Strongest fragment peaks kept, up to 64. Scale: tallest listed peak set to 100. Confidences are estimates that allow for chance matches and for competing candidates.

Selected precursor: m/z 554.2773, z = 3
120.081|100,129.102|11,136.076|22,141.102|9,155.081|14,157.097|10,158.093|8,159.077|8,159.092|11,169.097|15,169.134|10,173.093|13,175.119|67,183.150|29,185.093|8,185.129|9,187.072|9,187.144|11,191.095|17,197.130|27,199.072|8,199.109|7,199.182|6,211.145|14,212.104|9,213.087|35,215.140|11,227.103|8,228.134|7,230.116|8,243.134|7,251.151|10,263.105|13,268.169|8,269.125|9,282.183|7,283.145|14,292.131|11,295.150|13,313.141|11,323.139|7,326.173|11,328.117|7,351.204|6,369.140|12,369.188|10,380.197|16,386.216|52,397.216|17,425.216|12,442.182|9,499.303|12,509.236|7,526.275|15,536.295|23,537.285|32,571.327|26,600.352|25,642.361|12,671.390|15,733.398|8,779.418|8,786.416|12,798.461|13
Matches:
1. EDELAGLFDATLPNR - 90%
PTMs: none
Calculated mass: 1659.8104 Da
Precursor mass error: -0.2 ppm
Matched intensity: 30%
Bonds covered: 6 of 14
Source protein: DNA-directed RNA polymerase subunit beta (rpoB, A0ABY3Z409)
Species: Streptomyces rimosus
Observed mass: 1659.810 Da
Peak identities: imm(F) (120.081), y1-NH3 (158.093), y1 (175.119), y3-NH3 (369.188), y3 (386.216), y4 (499.303), y5 (600.352), y6 (671.390), y7 (786.416)

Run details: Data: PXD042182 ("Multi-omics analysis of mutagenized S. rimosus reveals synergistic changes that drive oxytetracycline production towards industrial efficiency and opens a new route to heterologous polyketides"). Material from Streptomyces rimosus subsp. rimosus was analysed. The proteins had been digested by trypsin. Instrument for these spectra: Q Exactive HF. Processing: isotope clusters collapsed and converted to charge 1; other peaks left as measured.